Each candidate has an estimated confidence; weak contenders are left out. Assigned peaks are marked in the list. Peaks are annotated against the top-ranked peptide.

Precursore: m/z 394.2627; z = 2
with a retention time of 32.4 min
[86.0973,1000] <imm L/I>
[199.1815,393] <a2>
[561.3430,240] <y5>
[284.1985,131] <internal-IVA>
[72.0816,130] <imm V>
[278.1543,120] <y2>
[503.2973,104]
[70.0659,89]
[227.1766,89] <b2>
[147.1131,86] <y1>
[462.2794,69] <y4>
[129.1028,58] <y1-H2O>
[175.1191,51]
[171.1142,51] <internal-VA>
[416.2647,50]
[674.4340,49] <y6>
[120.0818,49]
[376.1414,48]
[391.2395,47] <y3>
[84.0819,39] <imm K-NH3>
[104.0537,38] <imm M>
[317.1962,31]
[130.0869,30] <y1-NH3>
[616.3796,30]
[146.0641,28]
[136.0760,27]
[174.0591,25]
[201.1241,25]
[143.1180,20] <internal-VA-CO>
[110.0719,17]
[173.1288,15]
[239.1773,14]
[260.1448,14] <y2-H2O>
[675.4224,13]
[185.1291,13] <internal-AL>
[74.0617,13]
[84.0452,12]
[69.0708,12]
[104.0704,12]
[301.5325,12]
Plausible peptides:
* LIVALMK 98%
Mods: none; Elemental formula: C37H70N8O8S; Calculated mass: 786.5037 Da; Explained intensity: 79%; Bond coverage: 6 of 6; Residues the ladder does not order: none

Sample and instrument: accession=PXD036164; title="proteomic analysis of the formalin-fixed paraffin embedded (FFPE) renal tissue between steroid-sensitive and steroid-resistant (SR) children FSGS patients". Biological source: Homo sapiens. Recorded for this sample: material: kidney biopsy, formalin-fixed paraffin-embedded; clinical group: focal segmental glomerulosclerosis (children). Protease used: trypsin. Spectra were recorded on Q Exactive HF using HCD fragmentation.